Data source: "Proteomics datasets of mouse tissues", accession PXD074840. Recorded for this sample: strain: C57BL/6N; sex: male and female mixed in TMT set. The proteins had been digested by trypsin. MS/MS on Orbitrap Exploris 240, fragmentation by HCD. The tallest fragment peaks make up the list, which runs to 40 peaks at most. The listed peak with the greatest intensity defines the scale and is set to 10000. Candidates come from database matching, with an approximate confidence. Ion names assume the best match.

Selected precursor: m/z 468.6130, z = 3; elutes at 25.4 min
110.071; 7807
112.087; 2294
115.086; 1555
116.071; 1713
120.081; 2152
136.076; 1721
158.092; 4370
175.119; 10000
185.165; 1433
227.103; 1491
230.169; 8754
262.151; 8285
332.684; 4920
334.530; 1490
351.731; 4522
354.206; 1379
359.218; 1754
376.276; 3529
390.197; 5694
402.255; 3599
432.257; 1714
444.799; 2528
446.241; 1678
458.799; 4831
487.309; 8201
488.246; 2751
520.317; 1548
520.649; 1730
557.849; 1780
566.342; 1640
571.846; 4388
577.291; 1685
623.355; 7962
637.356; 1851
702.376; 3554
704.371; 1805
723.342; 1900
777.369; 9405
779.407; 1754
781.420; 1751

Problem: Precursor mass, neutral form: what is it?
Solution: The calculation (m/z − 1.00728) × 3 returns 1402.817 Da.

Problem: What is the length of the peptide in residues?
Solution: Residues: 8.

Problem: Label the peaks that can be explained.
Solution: 175.12 is y1 +R, 262.15 is y2 +S, 488.25 is y4 +PE, 702.38 is y6 +TL, 351.73 is b2²⁺ +[+229.1629]-K[+229.1629]D, 402.26 is b3²⁺ +T, 458.80 is b4²⁺ +L, 571.85 is b6²⁺ +PE, 158.09 is y1-NH3, 112.09 is imm(R-NH3), 230.17 is tag ion

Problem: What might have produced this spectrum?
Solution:
#1 [+229.1629]-K[+229.1629]DTLPESR 0.99

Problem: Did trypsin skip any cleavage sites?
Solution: 1 missed, following K1.

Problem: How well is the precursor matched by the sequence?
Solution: Theory gives m/z 468.6135; the error is then -1.0 ppm.